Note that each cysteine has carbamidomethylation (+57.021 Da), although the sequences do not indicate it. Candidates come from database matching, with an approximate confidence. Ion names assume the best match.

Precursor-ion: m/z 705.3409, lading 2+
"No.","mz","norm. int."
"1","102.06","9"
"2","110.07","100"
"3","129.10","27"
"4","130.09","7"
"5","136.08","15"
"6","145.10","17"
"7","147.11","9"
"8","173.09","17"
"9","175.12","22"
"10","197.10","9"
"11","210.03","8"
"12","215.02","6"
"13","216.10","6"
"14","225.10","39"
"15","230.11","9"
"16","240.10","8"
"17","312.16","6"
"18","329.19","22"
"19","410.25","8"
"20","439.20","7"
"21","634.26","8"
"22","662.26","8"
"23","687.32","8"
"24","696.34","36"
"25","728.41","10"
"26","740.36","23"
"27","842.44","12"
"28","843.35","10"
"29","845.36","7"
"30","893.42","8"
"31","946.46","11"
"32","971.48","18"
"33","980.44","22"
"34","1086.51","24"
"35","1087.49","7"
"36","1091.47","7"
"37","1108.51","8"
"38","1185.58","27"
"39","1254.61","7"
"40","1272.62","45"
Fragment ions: no ion series assigned
Possible identities: no confident match
Precursor neutral mass: 1408.667 Da

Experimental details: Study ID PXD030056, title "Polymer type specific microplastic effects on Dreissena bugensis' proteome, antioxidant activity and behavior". organism=Dreissena rostriformis bugensis. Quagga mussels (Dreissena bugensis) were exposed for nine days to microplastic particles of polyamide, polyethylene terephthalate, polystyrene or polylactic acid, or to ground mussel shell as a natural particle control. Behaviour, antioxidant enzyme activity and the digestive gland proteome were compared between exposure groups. Sample conditions: material: digestive gland. Digestion of the proteins employed trypsin. Mass spectrometer: Q Exactive HF-X.